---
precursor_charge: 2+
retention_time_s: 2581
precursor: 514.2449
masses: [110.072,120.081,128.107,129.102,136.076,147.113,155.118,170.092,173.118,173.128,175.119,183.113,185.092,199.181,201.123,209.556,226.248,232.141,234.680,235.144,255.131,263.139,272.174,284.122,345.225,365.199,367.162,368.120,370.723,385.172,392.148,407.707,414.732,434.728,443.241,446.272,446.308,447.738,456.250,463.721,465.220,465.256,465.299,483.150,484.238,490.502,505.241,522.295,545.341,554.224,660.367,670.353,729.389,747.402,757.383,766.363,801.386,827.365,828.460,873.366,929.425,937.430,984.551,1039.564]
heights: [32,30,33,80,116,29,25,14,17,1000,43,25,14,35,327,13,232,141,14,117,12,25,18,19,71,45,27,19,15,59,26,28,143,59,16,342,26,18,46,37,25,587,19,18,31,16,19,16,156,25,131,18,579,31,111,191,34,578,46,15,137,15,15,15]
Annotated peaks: a2 (173.128); parent-H3PO4 2+ (465.256); y7-H3PO4 (729.389); y7 (827.365); y4 (446.272); b2 (201.123); y5 (545.341); y8-H3PO4 2+ (414.732); y2 (232.141); y6 (660.367); y3 (345.225); b4-H3PO4 (385.172); y8-H3PO4 (828.460); y7-H3PO4 2+ (365.199); y1 (175.119); y8 2+ (463.721); b5-H3PO4 (484.238); b2-H2O (183.113); b3 (368.120); parent-H2O 2+ (505.241); b4 (483.150)
Peptide: TVS(+79.97)DVTIGR
Confidence: 0.99
Mods: phosphorylation on S3 | Monoisotopic mass: 1026.4747 Da | Precursor error: +0.5 ppm | Intensity explained: 71% | Backbone bonds with an ion: 8 of 8 | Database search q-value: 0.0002 | Observed mass: 1026.475 Da | Order not fixed by the main ion series: none

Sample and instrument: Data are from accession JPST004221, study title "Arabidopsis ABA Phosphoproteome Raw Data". Sample: Arabidopsis thaliana. Experimental condition: strain: Col-0; genotype: wild type; material: root; treatment: abscisic acid (ABA); dose: 50 µM; time: 0 min; extract: phosphopeptide enrichment (HAMMOC). Proteins were cut into peptides with trypsin. Spectra were acquired by HCD fragmentation; the instrument was Q Exactive.